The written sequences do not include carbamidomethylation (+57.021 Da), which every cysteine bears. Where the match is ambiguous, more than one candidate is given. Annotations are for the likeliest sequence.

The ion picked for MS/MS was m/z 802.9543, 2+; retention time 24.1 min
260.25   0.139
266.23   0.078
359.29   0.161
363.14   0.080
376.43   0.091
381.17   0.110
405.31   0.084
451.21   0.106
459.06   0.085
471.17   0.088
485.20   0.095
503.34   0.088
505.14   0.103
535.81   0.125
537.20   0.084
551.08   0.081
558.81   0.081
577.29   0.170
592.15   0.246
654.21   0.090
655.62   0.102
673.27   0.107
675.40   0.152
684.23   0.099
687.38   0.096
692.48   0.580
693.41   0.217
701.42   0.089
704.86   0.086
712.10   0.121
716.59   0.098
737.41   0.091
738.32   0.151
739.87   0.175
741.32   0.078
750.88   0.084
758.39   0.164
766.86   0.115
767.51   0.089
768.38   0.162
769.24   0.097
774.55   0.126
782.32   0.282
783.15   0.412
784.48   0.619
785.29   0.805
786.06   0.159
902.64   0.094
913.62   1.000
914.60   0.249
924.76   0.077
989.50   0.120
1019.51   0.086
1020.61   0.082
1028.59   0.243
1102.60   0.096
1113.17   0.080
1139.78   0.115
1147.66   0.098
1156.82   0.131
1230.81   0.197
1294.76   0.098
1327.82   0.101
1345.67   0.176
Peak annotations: y2 +IK (260.25), y4 +KD (503.34), y6 +AL (687.38), y8 +PE (913.62), y9 +D (1028.59), y10 +Q (1156.82), b5 (577.29), b6 +D (692.48), b9 +PEA (989.50), b10 +L (1102.60), b11 +K (1230.81), b12 +D (1345.67), b6-NH3 (675.40), b12-H2O (1327.82), b6 iso1 (693.41), y8 iso1 (914.60)
Assignment: VVIHQDPEALKDIK
Reliability: 99%
PTMs: none | Elemental formula: C72H121N19O22 | Theoretical neutral mass: 1603.8934 Da | Error: +0.4 ppm | Explained intensity: 35% | Organism: Homo sapiens | Observed mass: 1603.894 Da | Order taken from the database: V1-H4, P7-E8, I13-K14

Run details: This one is from Homo sapiens. The sample: strain: HEK293T; material: cells; extract: anti-Flag affinity purification eluate, in-gel tryptic digest. Peptides were generated by digestion with trypsin. Peptides were fragmented with CID and the spectra were recorded on Orbitrap Fusion Lumos. MS2 resolution: low (0.5 m/z tolerance).